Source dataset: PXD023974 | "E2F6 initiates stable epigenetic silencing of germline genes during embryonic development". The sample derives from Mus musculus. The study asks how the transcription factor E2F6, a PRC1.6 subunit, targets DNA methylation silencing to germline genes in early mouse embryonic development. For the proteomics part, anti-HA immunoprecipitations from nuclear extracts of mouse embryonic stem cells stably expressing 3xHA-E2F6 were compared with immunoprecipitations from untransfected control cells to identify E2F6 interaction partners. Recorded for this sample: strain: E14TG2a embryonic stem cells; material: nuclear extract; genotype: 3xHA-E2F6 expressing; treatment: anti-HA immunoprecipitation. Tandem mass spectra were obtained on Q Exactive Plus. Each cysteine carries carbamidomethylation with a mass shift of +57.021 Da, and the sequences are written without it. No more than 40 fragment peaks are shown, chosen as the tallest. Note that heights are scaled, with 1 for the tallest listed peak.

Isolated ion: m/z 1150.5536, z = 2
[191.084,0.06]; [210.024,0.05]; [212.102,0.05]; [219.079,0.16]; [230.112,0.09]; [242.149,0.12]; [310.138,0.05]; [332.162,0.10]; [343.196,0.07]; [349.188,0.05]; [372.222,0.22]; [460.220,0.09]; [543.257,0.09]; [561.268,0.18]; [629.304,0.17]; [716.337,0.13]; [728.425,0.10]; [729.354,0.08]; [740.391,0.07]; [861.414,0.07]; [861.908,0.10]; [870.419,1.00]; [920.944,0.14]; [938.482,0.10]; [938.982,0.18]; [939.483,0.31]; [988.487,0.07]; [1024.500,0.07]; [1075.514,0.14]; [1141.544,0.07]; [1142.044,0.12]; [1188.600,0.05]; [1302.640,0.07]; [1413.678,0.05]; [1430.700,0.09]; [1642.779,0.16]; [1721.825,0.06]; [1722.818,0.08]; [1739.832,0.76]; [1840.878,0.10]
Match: SMLQTPPDQNLSGSKSPCPQK, 99%
PTMs: only the fixed ones
Molecular formula: C95H158N28O34S2
Mass error: -0.4 ppm
Bond coverage: 13 of 20
Source protein: Serine/arginine repetitive matrix protein 2 (Srrm2, Q8BTI8)
Measured neutral mass: 2299.093 Da
Annotated peaks:
[191.084,0.06] = a(2); [210.024,0.05] = ?; [212.102,0.05] = int(QT-H2O); [219.079,0.16] = b(2); [230.112,0.09] = int(QT); [242.149,0.12] = int(LQ); [310.138,0.05] = int(PPD); [332.162,0.10] = b(3); [343.196,0.07] = int(LQT); [349.188,0.05] = ?; [372.222,0.22] = y(3); [460.220,0.09] = b(4); [543.257,0.09] = b(5)-H2O; [561.268,0.18] = b(5); [629.304,0.17] = y(5); [716.337,0.13] = y(6); [728.425,0.10] = ?; [729.354,0.08] = ?; [740.391,0.07] = ?; [861.414,0.07] = y(16)-H2O++; [861.908,0.10] = y(16)-NH3++; [870.419,1.00] = ?; [920.944,0.14] = y(17)++; [938.482,0.10] = ?; [938.982,0.18] = ?; [939.483,0.31] = ?; [988.487,0.07] = y(9); [1024.500,0.07] = ?; [1075.514,0.14] = y(10); [1141.544,0.07] = prec-H2O++; [1142.044,0.12] = prec-NH3++; [1188.600,0.05] = y(11); [1302.640,0.07] = y(12); [1413.678,0.05] = y(13)-NH3; [1430.700,0.09] = y(13); [1642.779,0.16] = y(15); [1721.825,0.06] = y(16)-H2O; [1722.818,0.08] = y(16)-NH3; [1739.832,0.76] = y(16); [1840.878,0.10] = y(17)